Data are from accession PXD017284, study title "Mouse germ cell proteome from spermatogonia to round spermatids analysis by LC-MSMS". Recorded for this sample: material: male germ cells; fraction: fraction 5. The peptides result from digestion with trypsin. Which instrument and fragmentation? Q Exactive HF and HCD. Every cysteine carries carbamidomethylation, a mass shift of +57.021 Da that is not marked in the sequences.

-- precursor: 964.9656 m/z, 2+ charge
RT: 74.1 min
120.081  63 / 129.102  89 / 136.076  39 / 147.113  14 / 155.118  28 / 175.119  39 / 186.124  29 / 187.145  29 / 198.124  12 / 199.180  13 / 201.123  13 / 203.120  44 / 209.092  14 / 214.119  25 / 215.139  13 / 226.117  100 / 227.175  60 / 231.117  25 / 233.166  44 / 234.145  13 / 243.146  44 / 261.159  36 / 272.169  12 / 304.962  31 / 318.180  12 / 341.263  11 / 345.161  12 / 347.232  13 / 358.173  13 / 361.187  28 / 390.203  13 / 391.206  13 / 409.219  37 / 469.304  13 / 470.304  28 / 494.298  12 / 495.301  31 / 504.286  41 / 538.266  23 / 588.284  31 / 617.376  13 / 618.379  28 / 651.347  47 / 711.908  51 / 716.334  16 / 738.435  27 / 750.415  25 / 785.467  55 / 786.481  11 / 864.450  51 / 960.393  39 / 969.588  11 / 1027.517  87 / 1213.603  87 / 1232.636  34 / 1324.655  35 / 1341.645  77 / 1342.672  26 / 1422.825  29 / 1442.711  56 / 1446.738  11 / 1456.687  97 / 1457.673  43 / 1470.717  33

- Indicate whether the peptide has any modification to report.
  No.

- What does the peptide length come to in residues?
  It has 15 residues.

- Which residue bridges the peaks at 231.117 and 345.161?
  Measured gap 114.044 versus residue mass 114.043: a match to asparagine (N).

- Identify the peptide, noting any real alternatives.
  VMNKDQWYNVLEFSR, probability 0.99

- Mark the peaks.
  120.081 = immonium F; 136.076 = immonium Y; 175.119 = y1; 203.120 = a2; 231.117 = b2; 345.161 = b3; 358.173 = NKD internal; 390.203 = LEF internal; 391.206 = y3-H2O; 409.219 = y3; 538.266 = y4; 588.284 = b5; 651.347 = y5; 716.334 = b6; 750.415 = y6; 864.450 = y7; 1027.517 = y8; 1213.603 = y9; 1341.645 = y10; 1456.687 = y11

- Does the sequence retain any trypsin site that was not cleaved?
  1, C-terminal to K4.

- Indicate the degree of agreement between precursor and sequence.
  Taking 964.9698 as the calculated m/z, the error equals -4.4 ppm.